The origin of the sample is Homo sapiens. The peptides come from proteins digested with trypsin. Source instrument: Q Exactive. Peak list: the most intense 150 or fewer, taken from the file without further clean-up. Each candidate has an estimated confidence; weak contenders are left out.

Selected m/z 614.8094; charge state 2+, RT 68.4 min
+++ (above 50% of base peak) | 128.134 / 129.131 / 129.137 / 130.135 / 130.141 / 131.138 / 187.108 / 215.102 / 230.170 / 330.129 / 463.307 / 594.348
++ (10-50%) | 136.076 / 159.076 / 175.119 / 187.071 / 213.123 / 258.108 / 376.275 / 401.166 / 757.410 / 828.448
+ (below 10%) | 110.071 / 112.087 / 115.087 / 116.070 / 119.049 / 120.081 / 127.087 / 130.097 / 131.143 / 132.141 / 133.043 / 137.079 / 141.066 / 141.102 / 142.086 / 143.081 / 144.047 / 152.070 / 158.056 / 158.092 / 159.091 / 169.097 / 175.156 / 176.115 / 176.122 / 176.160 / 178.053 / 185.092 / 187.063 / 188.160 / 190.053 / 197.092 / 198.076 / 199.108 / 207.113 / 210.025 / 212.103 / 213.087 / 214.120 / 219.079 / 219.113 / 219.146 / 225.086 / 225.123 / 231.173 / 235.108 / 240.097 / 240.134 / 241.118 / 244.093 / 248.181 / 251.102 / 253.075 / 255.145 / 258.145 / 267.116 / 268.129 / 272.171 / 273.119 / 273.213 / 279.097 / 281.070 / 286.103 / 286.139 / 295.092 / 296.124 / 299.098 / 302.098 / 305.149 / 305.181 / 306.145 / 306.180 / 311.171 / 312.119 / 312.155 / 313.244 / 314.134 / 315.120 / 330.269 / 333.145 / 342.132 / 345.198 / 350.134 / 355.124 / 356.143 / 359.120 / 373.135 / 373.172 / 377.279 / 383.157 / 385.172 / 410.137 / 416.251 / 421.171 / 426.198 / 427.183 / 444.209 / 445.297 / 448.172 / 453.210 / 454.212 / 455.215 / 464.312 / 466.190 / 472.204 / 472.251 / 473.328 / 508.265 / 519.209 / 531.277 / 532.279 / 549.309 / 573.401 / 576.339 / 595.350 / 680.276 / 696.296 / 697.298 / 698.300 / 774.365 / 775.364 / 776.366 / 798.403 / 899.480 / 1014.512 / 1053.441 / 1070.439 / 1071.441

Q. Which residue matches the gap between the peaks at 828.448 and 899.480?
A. Measured gap 71.032 versus residue mass 71.037: a match to alanine (A).

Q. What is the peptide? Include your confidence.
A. DVDAAYMSK(+229.16)
Confidence: 99%

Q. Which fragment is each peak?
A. 115.09 = internal-AA-CO, 128.13 = tag reporter, 129.13 = tag reporter, 129.14 = tag reporter, 130.14 = tag reporter, 130.14 = tag reporter, 131.14 = tag reporter, 131.14 = tag reporter, 132.14 = tag reporter iso1, 136.08 = Imm-Y, 137.08 = Imm-Y iso1, 143.08 = internal-AA, 159.08 = internal-DA-CO, 187.07 = internal-DA, 187.11 = a2, 197.09 = b2-H2O, 207.11 = internal-AY-CO, 215.10 = b2, 219.08 = internal-MS, 230.17 = whole tag, 231.17 = whole tag iso1, 235.11 = internal-AY, 258.11 = internal-DAA, 286.14 = internal-VDA, 306.15 = internal-AAY, 312.12 = b3-H2O, 330.13 = b3, 373.17 = a4, 376.28 = y1, 377.28 = y1 iso1, 383.16 = b4-H2O, 401.17 = b4, 421.17 = internal-DAAY, 444.21 = a5, 445.30 = y2-H2O, 463.31 = y2, 464.31 = y2 iso1, 472.20 = b5, 576.34 = y3-H2O, 594.35 = y3, 595.35 = y3 iso1, 757.41 = y4, 828.45 = y5, 899.48 = y6, 1014.51 = y7